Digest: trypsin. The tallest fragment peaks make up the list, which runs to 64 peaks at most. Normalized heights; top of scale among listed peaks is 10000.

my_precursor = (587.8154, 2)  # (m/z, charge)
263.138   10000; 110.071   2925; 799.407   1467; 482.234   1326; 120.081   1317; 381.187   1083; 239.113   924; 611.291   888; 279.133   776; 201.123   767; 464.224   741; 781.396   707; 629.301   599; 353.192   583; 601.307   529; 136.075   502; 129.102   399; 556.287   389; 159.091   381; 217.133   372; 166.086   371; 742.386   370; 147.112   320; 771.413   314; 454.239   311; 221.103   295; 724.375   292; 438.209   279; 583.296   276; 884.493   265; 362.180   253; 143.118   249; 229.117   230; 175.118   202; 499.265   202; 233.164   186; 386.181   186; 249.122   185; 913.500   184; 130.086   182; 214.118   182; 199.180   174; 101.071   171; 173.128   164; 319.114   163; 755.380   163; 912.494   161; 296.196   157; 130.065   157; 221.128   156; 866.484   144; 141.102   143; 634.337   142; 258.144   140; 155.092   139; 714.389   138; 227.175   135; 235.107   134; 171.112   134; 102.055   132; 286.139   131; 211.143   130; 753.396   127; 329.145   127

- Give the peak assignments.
  * 166.086 = y1 +F
* 263.138 = y2 +P
* 381.187 = b4
* 482.234 = b5 +T
* 629.301 = b6 +F
* 742.386 = b7 +L
* 799.407 = b8 +G
* 912.494 = b9 +I
* 464.224 = b5-H2O
* 611.291 = b6-H2O
* 724.375 = b7-H2O
* 781.396 = b8-H2O
* 353.192 = a4
* 454.239 = a5
* 601.307 = a6
* 714.389 = a7
* 771.413 = a8
* 884.493 = a9
* 143.118 = int. LG-CO
* 171.112 = int. LG
* 211.143 = int. IP
* 221.103 = int. HT-H2O
* 221.128 = int. TF-CO
* 239.113 = int. HT
* 249.122 = int. TF
* 386.181 = int. HTF
* 499.265 = int. HTFL
* 110.071 = immonium H
* 120.081 = immonium F
* 913.500 = b9 isotope

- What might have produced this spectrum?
  SGVHTFLGIPF [confident]

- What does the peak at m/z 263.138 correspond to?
  The signal at m/z 263.138 is annotated y2: the last 2 residues (PF), charge 1+.

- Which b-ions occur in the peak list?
  b4, b5, b6, b7, b8 and b9.

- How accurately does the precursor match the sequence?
  Error -1.7 ppm vs. calculated m/z 587.8164.